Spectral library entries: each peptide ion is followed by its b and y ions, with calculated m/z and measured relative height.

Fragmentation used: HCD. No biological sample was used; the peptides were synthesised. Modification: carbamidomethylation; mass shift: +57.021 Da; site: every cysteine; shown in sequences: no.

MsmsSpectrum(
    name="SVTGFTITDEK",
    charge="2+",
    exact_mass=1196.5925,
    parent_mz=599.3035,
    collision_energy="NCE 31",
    mzs=np.array([147.113, 187.108, 276.155, 288.155, 345.177, 391.182, 427.219, 492.230, 506.253, 605.314, 706.362, 853.430, 910.452, 1011.499]),
    intensities=np.array([100, 450, 170, 70, 10, 100, 20, 280, 50, 170, 430, 220, 470, 999]),
    label=["y(1)", "b(2)", "y(2)", "b(3)", "b(4)", "y(3)", "y(7)^2+", "y(4)", "y(9)^2+", "y(5)", "y(6)", "y(7)", "y(8)", "y(9)"]
)

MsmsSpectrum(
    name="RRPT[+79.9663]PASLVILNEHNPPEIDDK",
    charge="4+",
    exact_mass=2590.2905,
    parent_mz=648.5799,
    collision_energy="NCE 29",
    mzs=np.array([147.113, 262.140, 296.142, 377.167, 380.187, 407.203, 423.703, 480.245, 490.251, 529.779, 532.754, 555.626, 586.321, 591.276, 593.640, 625.991, 642.863, 667.681, 699.885, 701.356, 716.346, 764.406, 767.381, 777.393, 813.399, 816.915, 873.457, 889.957, 916.973, 927.442, 1001.018]),
    intensities=np.array([230, 400, 390, 80, 160, 60, 40, 90, 80, 250, 70, 190, 240, 100, 410, 40, 60, 110, 90, 90, 110, 190, 70, 120, 999, 70, 60, 180, 90, 240, 300]),
    label=["y(1)", "y(2)", "b(4)^2+", "y(3)", "b(6)^2+", "y(7)^2+", "b(7)^2+", "b(8)^2+", "y(4)", "b(9)^2+", "y(9)^2+", "b(14)^3+", "b(10)^2+", "b(4)", "b(15)^3+", "b(16)^3+", "b(11)^2+", "y(18)^3+", "b(12)^2+", "b(18)^3+", "y(6)", "b(13)^2+", "y(13)^2+", "b(20)^3+", "y(7)", "y(14)^2+", "y(15)^2+", "b(15)^2+", "y(16)^2+", "y(8)", "y(18)^2+"]
)

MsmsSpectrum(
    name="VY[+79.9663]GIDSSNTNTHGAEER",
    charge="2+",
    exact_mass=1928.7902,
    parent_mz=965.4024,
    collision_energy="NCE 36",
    mzs=np.array([175.119, 304.162, 343.105, 400.127, 433.204, 504.241, 513.211, 561.263, 628.238, 651.787, 698.322, 709.301, 794.353, 799.369, 913.412, 1014.460, 1128.503, 1215.535, 1302.567, 1417.594, 1530.678, 1587.699]),
    intensities=np.array([250, 330, 779, 999, 160, 150, 160, 879, 210, 120, 480, 70, 180, 310, 360, 310, 220, 310, 559, 430, 50, 120]),
    label=["y(1)", "y(2)", "b(2)", "b(3)", "y(3)", "y(4)", "b(4)", "y(5)", "b(5)", "y(12)^2+", "y(6)", "y(13)^2+", "y(15)^2+", "y(7)", "y(8)", "y(9)", "y(10)", "y(11)", "y(12)", "y(13)", "y(14)", "y(15)"]
)

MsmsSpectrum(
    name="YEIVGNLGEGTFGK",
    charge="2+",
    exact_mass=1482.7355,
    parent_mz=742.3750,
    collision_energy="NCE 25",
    mzs=np.array([147.113, 204.134, 293.113, 351.203, 406.197, 452.250, 505.266, 509.272, 539.780, 562.287, 596.322, 638.314, 660.843, 676.330, 695.336, 789.414, 808.420, 922.463, 979.484, 1078.553, 1191.637, 1320.679]),
    intensities=np.array([10, 60, 999, 60, 529, 20, 100, 90, 40, 20, 170, 40, 20, 20, 330, 40, 110, 130, 909, 579, 280, 20]),
    label=["y(1)", "y(2)", "b(2)", "y(3)", "b(3)", "y(4)", "b(4)", "y(5)", "y(11)^2+", "b(5)", "y(12)^2+", "y(6)", "y(13)^2+", "b(6)", "y(7)", "b(7)", "y(8)", "y(9)", "y(10)", "y(11)", "y(12)", "y(13)"]
)

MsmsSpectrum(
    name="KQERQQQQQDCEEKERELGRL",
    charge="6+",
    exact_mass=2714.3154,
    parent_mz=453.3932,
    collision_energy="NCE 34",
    mzs=np.array([132.102, 257.161, 271.656, 288.203, 309.498, 334.201, 335.685, 345.224, 372.230, 399.714, 420.230, 436.751, 458.309, 463.744, 473.573, 500.799, 511.916, 527.773, 554.602, 565.320, 587.351, 629.841, 709.856, 767.370]),
    intensities=np.array([180, 56, 166, 28, 14, 28, 486, 194, 277, 860, 28, 444, 139, 666, 999, 624, 888, 208, 125, 680, 56, 527, 222, 153]),
    label=["y(1)", "b(2)", "b(4)^2+", "y(2)", "b(7)^3+", "y(8)^3+", "b(5)^2+", "y(3)", "y(6)^2+", "b(6)^2+", "y(10)^3+", "y(7)^2+", "y(4)", "b(7)^2+", "y(11)^3+", "y(8)^2+", "y(12)^3+", "b(8)^2+", "y(13)^3+", "y(9)^2+", "y(5)", "y(10)^2+", "y(11)^2+", "y(12)^2+"]
)

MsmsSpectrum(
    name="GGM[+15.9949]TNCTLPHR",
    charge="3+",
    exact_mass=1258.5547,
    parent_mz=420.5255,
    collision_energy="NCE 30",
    mzs=np.array([115.050, 175.119, 205.119, 261.661, 262.086, 312.178, 363.133, 392.200, 409.231, 449.222, 477.176, 499.745, 522.315, 623.362, 783.393, 897.436]),
    intensities=np.array([60, 220, 140, 20, 60, 110, 20, 90, 999, 40, 20, 30, 150, 130, 80, 30]),
    label=["b(2)", "y(1)", "y(3)^2+", "y(4)^2+", "b(3)", "y(2)", "b(4)", "y(6)^2+", "y(3)", "y(7)^2+", "b(5)", "y(8)^2+", "y(4)", "y(5)", "y(6)", "y(7)"]
)

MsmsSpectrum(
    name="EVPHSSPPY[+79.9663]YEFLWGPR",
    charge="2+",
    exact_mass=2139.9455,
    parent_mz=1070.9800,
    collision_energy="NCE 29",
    mzs=np.array([175.119, 229.118, 329.193, 463.230, 515.273, 550.262, 637.294, 752.837, 775.425, 904.468, 908.398, 956.925, 1407.613, 1504.666, 1591.698, 1678.730]),
    intensities=np.array([30, 30, 150, 50, 50, 120, 140, 130, 60, 40, 70, 999, 140, 889, 200, 170]),
    label=["y(1)", "b(2)", "y(3)", "b(4)", "y(4)", "b(5)", "b(6)", "y(11)^2+", "y(6)", "y(7)", "y(14)^2+", "y(15)^2+", "y(10)", "y(11)", "y(12)", "y(13)"]
)

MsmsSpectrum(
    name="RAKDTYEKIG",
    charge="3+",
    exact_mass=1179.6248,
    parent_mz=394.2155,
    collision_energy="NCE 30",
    mzs=np.array([189.123, 228.146, 236.137, 286.661, 317.218, 356.240, 432.714, 446.261, 471.267, 496.762, 553.304, 572.315, 609.324, 735.378, 864.421]),
    intensities=np.array([460, 380, 979, 240, 539, 579, 200, 619, 919, 879, 120, 340, 380, 300, 999]),
    label=["y(2)", "b(2)", "b(4)^2+", "b(5)^2+", "y(3)", "b(3)", "b(7)^2+", "y(4)", "b(4)", "b(8)^2+", "b(9)^2+", "b(5)", "y(5)", "b(6)", "b(7)"]
)

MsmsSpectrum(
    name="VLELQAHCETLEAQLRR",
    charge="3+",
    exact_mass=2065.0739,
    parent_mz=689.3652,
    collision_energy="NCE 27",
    mzs=np.array([175.119, 213.160, 322.204, 342.202, 455.286, 583.345, 638.327, 706.857, 742.375, 806.405, 862.947, 927.468, 984.010]),
    intensities=np.array([102, 384, 51, 282, 51, 26, 128, 435, 615, 563, 512, 999, 154]),
    label=["y(1)", "b(2)", "y(5)^2+", "b(3)", "b(4)", "b(5)", "y(10)^2+", "y(11)^2+", "y(12)^2+", "y(13)^2+", "y(14)^2+", "y(15)^2+", "y(16)^2+"]
)

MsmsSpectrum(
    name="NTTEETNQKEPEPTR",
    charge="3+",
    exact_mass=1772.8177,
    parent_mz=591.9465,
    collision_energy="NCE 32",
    mzs=np.array([175.119, 216.098, 300.161, 317.146, 373.219, 428.730, 492.759, 502.262, 549.781, 575.231, 599.315, 600.304, 664.826, 728.357, 729.347, 779.871, 830.395, 856.452, 984.511, 1098.554, 1199.601]),
    intensities=np.array([50, 220, 100, 20, 280, 30, 10, 40, 60, 20, 999, 330, 210, 310, 400, 689, 70, 160, 50, 40, 10]),
    label=["y(1)", "b(2)", "y(5)^2+", "b(3)", "y(3)", "y(7)^2+", "y(8)^2+", "y(4)", "y(9)^2+", "b(5)", "y(5)", "y(10)^2+", "y(11)^2+", "y(6)", "y(12)^2+", "y(13)^2+", "y(14)^2+", "y(7)", "y(8)", "y(9)", "y(10)"]
)

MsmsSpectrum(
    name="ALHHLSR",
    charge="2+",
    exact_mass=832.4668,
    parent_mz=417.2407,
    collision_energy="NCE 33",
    mzs=np.array([175.119, 185.128, 256.651, 262.151, 322.187, 325.180, 375.235, 381.722, 459.246, 512.294, 649.353]),
    intensities=np.array([140, 30, 300, 100, 200, 869, 360, 70, 30, 999, 300]),
    label=["y(1)", "b(2)", "y(4)^2+", "y(2)", "b(3)", "y(5)^2+", "y(3)", "y(6)^2+", "b(4)", "y(4)", "y(5)"]
)

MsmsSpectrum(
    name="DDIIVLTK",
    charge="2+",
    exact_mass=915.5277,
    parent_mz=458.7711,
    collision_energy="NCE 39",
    mzs=np.array([147.113, 231.061, 248.160, 344.145, 361.245, 457.229, 460.313, 573.397, 686.481]),
    intensities=np.array([370, 390, 999, 150, 589, 20, 420, 350, 70]),
    label=["y(1)", "b(2)", "y(2)", "b(3)", "y(3)", "b(4)", "y(4)", "y(5)", "y(6)"]
)

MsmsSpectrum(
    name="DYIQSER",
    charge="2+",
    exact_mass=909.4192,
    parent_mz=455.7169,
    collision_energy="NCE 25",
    mzs=np.array([175.119, 260.130, 279.098, 304.162, 316.672, 391.194, 392.182, 398.203, 519.252, 632.336]),
    intensities=np.array([50, 10, 569, 30, 220, 330, 80, 30, 999, 939]),
    label=["y(1)", "y(4)^2+", "b(2)", "y(2)", "y(5)^2+", "y(3)", "b(3)", "y(6)^2+", "y(4)", "y(5)"]
)